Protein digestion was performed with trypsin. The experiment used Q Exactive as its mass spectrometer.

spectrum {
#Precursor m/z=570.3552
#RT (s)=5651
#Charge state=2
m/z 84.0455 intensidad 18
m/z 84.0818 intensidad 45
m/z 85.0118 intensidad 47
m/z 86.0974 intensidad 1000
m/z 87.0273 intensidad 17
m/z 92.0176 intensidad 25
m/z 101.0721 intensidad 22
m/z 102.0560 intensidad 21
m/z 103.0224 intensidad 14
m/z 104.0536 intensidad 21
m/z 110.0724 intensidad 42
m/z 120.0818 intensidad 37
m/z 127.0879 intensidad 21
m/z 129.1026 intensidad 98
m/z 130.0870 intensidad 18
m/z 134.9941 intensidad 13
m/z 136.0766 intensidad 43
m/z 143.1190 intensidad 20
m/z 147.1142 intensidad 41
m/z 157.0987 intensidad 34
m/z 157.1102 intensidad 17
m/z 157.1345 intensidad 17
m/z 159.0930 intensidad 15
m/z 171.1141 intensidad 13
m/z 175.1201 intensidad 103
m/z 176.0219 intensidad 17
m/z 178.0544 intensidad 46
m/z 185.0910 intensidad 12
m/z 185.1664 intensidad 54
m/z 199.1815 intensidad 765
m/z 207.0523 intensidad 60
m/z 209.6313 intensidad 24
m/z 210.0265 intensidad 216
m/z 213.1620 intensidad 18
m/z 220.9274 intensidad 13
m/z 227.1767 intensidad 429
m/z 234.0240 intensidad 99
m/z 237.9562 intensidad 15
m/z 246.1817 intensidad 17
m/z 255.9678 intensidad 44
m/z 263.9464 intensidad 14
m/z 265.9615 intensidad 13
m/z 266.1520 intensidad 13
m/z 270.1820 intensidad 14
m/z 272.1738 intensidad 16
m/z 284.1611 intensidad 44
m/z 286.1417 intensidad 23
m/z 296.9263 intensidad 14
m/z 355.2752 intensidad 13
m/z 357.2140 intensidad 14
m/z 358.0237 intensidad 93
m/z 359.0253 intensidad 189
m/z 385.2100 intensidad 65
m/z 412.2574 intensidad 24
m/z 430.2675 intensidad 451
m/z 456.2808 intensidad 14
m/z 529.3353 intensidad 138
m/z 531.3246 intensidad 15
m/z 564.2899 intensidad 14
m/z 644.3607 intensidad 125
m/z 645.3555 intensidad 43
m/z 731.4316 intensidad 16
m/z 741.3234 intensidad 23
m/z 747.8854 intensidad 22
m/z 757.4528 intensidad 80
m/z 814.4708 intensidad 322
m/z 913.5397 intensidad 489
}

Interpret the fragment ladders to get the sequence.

The neutral mass of the precursor (m/z 570.3552, 2+) is 1138.696 Da.

y series, read from the C-terminus, beginning at water plus a proton (19.018):
y1 147.1142: +128.0964 = K
y2 246.1817: +99.0675 = V
y4 430.2675: +184.0858 = a gap, perhaps P + S
y5 529.3353: +99.0678 = V
y6 644.3607: +115.0254 = D
y7 757.4528: +113.0921 = L/I
y8 814.4708: +57.0180 = G
y9 913.5397: +99.0689 = V
Interval from the last y ion to the full peptide (MH+): 226.16 = a mass that would fit L/I + L/I

These singly charged ions give only part of the sequence: [gap 226.16]VGLDV[gap 184.0858]VK. L is written for L/I.

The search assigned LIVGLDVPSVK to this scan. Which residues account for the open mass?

The gap of 226.16 is LI, calculated 226.168.
The gap of 184.0858 is PS, calculated 184.085.
Whole peptide: calculated 1138.696 Da, measured 1138.696.

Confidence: 99%
Fragment assignments:
86.0974	immonium L/I
199.1815	a2
913.5397	y9
430.2675	y4
227.1767	b2
814.4708	y8
529.3353	y5
644.3607	y6
129.1026	y1-H2O
757.4528	y7
385.2100	VGLD internal
185.1664	IV-CO internal
84.0818	immonium K-NH3
284.1611	VPS internal
147.1142	y1
157.0987	VG internal
412.2574	y4-H2O
286.1417	GLD internal
143.1190	GL-CO internal
213.1620	IV internal
130.0870	y1-NH3
246.1817	y2
270.1820	IVG internal
266.1520	VPS-H2O internal
171.1141	GL internal
185.0910	PS internal